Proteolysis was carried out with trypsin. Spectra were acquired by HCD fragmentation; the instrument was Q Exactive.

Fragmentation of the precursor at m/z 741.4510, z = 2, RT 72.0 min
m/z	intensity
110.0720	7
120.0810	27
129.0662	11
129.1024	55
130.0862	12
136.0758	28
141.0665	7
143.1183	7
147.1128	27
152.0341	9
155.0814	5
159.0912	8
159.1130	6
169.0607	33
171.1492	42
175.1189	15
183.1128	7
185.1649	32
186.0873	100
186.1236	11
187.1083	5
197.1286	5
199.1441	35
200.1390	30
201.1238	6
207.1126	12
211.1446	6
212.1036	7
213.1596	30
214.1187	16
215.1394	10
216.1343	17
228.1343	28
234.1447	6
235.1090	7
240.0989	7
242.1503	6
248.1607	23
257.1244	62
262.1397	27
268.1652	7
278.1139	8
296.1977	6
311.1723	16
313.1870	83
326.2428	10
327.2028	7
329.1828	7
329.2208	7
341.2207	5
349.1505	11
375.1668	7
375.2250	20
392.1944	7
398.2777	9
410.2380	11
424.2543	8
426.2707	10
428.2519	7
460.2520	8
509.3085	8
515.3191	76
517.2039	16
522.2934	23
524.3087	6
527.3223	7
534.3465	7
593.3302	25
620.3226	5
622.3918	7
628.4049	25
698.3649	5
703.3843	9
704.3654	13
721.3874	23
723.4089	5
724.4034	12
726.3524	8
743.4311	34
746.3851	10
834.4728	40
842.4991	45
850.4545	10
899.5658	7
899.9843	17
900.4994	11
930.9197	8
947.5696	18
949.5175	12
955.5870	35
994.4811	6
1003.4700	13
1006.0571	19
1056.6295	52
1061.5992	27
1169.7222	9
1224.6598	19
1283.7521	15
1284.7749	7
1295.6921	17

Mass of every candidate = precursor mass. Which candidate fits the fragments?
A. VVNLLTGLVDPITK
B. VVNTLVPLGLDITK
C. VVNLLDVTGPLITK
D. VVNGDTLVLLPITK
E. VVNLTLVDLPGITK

Choice E, VVNLTLVDLPGITK. Tally of matched b and y ions: 9 for A, 8 for B, 9 for C, 6 for D and 14 for E.

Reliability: 0.99
Assigned peaks:
ion	m/z
y1-H2O	129.1024
y1-NH3	130.0862
y1	147.1128
a2	171.1492
b2	199.1441
y2	248.1607
internal-LPG	268.1652
internal-NLT-H2O	311.1723
b3	313.1870
internal-VNL	327.2028
internal-NLT	329.1828
a4	398.2777
b4	426.2707
internal-VNLT	428.2519
b5-H2O	509.3085
y5	515.3191
b5	527.3223
b6-H2O	622.3918
y6	628.4049
y7	743.4311
y8	842.4991
y9	955.5870
y10	1056.6295
y11	1169.7222
y12	1283.7521